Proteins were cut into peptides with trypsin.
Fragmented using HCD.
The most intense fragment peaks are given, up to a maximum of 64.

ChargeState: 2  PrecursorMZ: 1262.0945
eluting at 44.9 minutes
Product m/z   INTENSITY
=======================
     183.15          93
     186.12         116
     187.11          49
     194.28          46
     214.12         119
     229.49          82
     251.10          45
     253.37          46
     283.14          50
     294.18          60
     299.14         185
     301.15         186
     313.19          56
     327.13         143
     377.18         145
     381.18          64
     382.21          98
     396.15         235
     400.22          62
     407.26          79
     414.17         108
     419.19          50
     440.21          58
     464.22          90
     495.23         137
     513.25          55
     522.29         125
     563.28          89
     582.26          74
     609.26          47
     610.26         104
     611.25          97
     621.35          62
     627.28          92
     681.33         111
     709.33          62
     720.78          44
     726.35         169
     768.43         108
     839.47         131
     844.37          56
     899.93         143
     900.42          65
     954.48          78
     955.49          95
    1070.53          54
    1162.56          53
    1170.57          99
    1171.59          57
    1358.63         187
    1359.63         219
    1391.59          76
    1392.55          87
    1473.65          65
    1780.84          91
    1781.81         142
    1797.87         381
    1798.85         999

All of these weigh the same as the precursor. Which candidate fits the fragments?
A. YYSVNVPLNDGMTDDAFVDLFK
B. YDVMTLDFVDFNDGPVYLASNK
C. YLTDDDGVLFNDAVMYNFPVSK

It's A: YYSVNVPLNDGMTDDAFVDLFK. Matched b and y ion counts: 15 for A, 1 for B and 0 for C.

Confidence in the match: 99%
Annotation: 186.12 [internal VN-CO] | 187.11 [internal SV] | 214.12 [internal VN] | 251.10 [internal YS] | 283.14 [internal SVN-H2O] | 294.18 [y_2] | 299.14 [a_2] | 301.15 [internal SVN] | 313.19 [internal VNV] | 327.13 [b_2] | 396.15 [b_3-H2O] | 400.22 [internal SVNV] | 407.26 [y_3] | 414.17 [b_3] | 464.22 [internal YSVN] | 495.23 [b_4-H2O] | 522.29 [y_4] | 609.26 [b_5-H2O] | 610.26 [b_5-NH3] | 621.35 [y_5] | 627.28 [b_5] | 709.33 [b_6-NH3] | 726.35 [b_6] | 768.43 [y_6] | 839.47 [y_7] | 954.48 [y_8] | 1170.57 [y_10] | 1358.63 [y_12] | 1359.63 [y_12 iso1] | 1473.65 [y_13] | 1780.84 [y_16-NH3] | 1797.87 [y_16]